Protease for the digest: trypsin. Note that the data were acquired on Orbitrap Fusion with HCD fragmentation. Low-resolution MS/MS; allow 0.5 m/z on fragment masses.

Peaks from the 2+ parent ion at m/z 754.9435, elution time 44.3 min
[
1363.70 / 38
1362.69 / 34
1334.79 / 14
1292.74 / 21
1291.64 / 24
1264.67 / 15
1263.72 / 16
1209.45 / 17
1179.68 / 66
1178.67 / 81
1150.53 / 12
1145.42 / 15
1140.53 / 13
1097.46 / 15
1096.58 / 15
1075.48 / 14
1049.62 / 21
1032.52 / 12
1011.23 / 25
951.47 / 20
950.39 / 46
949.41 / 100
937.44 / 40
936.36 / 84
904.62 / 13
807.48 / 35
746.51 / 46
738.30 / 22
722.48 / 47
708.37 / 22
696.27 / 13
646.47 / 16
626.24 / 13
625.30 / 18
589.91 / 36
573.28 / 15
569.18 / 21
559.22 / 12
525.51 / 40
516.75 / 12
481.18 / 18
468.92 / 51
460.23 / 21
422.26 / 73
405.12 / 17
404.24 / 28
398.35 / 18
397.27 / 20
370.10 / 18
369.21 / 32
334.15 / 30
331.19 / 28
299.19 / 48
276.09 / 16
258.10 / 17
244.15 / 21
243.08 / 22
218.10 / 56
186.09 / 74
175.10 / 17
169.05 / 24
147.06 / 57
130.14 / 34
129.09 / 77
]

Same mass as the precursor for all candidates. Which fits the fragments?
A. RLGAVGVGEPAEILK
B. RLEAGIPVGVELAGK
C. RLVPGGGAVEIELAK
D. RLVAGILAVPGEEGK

Option C, RLVPGGGAVEIELAK.

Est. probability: 0.99
Peak assignments: 936.36 -> b10 | 1178.67 -> b12 | 129.09 -> a1 | 1179.68 -> b12 M+1 | 147.06 -> y1 | 218.10 -> y2 | 468.92 -> b10²⁺ | 937.44 -> b10 M+1 | 525.51 -> b11²⁺ | 589.91 -> b12²⁺ | 807.48 -> b9 | 1362.69 -> b14 | 369.21 -> b3 | 331.19 -> y3 | 404.24 -> b9²⁺ | 1291.64 -> b13 | 708.37 -> b8 | 460.23 -> y4 | 1292.74 -> b13 M+1 | 1049.62 -> b11 | 646.47 -> b13²⁺ | 1263.72 -> a13 | 573.28 -> y5 | 1334.79 -> y14-H2O or a14 | 1140.53 -> y12 | 1032.52 -> b11-NH3